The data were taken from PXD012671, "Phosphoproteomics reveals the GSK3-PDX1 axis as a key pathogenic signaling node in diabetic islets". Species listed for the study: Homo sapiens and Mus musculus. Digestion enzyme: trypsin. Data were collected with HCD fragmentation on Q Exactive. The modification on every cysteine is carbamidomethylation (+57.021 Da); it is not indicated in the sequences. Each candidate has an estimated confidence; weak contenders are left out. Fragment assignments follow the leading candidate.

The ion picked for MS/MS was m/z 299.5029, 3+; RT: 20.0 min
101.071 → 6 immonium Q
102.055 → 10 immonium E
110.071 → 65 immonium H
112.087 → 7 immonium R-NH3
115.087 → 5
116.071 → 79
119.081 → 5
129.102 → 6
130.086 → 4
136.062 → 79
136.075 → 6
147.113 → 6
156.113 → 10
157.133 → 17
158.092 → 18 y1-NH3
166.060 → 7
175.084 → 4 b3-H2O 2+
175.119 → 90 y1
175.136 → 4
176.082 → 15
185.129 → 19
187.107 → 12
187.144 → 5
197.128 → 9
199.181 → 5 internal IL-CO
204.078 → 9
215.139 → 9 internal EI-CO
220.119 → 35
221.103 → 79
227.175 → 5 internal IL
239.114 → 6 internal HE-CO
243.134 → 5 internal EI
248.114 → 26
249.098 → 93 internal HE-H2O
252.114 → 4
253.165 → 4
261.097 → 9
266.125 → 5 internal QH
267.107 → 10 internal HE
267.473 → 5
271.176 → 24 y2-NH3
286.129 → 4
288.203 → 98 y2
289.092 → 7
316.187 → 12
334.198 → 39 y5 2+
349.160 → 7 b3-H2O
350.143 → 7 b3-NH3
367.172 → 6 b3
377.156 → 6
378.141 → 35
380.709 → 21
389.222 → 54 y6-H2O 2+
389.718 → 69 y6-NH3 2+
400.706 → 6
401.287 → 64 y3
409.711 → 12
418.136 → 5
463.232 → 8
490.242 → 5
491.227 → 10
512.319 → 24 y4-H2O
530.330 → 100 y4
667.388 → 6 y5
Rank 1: TQHEILR (0.99)
Modifications: none
Formula: C38H65N13O12
Calculated monoisotopic mass: 895.4876 Da
Explained intensity: 59%
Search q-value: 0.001
From protein: Protein ERGIC-53 (LMAN1, P49257)
Protein's organism: Homo sapiens
Measured neutral mass: 895.487 Da
Order taken from the database: T1-Q2